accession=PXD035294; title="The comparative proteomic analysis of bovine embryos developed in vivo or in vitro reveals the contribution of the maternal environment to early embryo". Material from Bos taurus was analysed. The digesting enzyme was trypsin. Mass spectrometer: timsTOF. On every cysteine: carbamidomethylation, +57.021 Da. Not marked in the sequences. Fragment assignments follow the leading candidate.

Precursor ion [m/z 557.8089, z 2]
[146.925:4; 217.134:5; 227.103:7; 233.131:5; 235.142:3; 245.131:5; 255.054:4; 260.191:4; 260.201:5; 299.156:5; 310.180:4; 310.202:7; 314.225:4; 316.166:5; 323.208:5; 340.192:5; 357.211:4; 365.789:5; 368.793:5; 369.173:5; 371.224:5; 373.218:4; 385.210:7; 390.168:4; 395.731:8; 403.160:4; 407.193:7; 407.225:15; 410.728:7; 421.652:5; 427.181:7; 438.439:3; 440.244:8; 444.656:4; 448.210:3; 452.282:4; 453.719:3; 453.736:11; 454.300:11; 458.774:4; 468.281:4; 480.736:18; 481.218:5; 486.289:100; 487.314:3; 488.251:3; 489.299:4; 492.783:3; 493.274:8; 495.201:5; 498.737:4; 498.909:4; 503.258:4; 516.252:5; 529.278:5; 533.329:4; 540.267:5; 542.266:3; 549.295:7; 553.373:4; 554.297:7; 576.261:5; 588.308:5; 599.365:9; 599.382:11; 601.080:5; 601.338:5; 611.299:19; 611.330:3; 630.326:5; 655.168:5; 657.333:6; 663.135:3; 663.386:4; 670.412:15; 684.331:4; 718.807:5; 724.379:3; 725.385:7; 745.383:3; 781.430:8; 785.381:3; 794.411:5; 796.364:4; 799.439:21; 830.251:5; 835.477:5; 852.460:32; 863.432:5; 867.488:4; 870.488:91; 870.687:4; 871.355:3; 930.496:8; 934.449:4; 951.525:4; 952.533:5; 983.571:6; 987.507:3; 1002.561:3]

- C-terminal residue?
  It is lysine (K).

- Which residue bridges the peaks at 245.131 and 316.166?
  The gap comes to 71.035. The residue that fits is alanine (A), residue mass 71.037.

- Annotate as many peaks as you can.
  217.134 [a2], 245.131 [b2], 260.201 [y2], 316.166 [b3], 371.224 [y3-H2O], 468.281 [y4-H2O], 486.289 [y4], 488.251 [a5], 516.252 [b5], 549.295 [parent-NH3^2], 599.382 [y5], 611.330 [b6-H2O], 670.412 [y6], 781.430 [y7-H2O], 870.488 [y8], 983.571 [y9]

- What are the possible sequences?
  MIAEAIPELK - 0.99

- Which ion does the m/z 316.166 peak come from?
  m/z 316.166 is labelled b3, which refers to the first 3 residues (MIA), charge 1+.